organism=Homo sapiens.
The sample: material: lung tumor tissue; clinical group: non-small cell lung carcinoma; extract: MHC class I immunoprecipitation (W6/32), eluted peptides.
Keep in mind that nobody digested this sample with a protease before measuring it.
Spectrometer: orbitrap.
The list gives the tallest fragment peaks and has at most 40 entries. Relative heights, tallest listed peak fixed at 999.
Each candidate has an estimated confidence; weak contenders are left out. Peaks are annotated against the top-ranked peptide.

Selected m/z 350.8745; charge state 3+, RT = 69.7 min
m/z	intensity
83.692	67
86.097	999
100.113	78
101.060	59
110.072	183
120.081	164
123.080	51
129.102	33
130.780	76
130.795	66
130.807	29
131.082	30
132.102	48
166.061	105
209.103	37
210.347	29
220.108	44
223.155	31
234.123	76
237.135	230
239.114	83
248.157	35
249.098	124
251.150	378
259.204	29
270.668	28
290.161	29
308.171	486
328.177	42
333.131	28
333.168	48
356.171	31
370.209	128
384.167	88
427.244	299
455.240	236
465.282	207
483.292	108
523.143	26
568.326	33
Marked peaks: {"86.10": "imm. L/I", "308.17": "b3", "251.15": "IH internal", "427.24": "a4", "455.24": "b4", "237.14": "b2", "465.28": "y4-H2O", "110.07": "imm. H", "120.08": "imm. F", "370.21": "y3", "483.29": "y4", "239.11": "HT internal", "132.10": "y1", "209.10": "HA internal", "568.33": "b5", "356.17": "HAF internal", "223.16": "IH-CO internal", "290.16": "b3-H2O"}
Match: VHAFLIHTL
Assignment confidence: 0.98
Molecular formula: C51H79N13O11; Calculated mass: 1049.6022 Da; Error: -0.5 ppm; Share of listed intensity explained: 76%; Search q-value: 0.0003; Neutral mass: 1049.602 Da; Residues the ladder does not order: V1-H2, H7-T8